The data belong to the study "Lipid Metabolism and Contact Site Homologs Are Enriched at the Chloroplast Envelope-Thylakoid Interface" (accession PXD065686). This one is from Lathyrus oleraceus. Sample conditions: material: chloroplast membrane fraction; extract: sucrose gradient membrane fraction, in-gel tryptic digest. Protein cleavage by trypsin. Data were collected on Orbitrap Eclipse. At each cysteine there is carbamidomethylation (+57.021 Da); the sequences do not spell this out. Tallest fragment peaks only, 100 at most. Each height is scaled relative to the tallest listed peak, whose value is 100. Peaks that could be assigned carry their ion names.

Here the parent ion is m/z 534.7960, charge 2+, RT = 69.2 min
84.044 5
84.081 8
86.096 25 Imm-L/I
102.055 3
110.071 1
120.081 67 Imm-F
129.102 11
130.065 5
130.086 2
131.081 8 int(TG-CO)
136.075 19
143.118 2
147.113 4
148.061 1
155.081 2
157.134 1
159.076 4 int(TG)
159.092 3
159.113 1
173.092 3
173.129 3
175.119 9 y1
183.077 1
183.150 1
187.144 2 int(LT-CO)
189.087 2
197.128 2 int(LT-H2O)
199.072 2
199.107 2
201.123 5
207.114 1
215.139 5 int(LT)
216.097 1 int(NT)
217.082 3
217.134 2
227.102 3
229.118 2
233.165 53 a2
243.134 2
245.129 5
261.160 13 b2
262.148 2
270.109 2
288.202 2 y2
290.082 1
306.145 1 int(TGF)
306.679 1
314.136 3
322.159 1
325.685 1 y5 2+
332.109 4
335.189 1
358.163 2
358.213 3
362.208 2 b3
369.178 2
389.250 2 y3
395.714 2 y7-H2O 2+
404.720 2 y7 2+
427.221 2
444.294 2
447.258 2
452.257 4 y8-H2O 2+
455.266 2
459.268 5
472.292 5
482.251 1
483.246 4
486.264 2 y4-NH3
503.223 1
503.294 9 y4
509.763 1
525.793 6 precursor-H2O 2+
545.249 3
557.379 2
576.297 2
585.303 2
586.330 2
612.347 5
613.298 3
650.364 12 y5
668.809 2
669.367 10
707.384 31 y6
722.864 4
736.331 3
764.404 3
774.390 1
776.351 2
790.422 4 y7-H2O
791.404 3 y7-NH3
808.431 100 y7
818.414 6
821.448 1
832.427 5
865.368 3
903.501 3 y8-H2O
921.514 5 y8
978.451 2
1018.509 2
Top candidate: FLTGFNTLR (confidence 99%)
Mods: none
Molecular formula: C50H77N13O13
Monoisotopic mass: 1067.5764 Da
Precursor mass error: +1.0 ppm
Matched intensity: 64%
Cleavages seen: 8 of 8
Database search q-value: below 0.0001
Measured neutral mass: 1067.577 Da
Order taken from the database: none